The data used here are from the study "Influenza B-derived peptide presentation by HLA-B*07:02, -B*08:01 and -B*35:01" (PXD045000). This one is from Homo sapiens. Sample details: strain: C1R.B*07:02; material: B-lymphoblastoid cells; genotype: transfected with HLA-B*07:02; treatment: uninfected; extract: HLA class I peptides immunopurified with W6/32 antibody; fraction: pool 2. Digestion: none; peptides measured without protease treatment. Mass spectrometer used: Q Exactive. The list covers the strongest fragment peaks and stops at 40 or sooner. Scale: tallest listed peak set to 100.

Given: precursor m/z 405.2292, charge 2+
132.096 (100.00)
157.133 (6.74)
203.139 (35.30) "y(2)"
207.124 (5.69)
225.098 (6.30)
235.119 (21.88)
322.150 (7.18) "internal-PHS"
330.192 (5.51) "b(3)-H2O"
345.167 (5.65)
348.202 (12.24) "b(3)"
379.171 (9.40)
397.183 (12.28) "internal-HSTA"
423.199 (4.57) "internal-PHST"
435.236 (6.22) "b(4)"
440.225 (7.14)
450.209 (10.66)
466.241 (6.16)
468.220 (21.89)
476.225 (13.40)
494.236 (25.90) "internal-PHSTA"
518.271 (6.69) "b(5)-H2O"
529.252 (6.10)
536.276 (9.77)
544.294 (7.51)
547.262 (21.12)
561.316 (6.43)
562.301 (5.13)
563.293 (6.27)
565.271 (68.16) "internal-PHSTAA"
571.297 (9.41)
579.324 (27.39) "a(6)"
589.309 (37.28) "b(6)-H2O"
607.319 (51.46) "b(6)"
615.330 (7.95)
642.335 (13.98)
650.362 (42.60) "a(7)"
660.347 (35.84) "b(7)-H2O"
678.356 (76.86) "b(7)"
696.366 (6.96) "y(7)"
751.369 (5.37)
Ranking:
* LPHSTAAL (confident)
PTMs: none | Molecular formula: C36H60N10O11 | Intensity explained: 60% | Backbone bonds with an ion: 5 of 7 | Source protein: Peroxisomal leader peptide-processing protease (TYSND1, Q2T9J0) | Protein positions: 313-320 | Protein's organism: Homo sapiens | Precursor neutral mass: 808.444 Da | Stretches of unproven order: P2-H3, T5-A6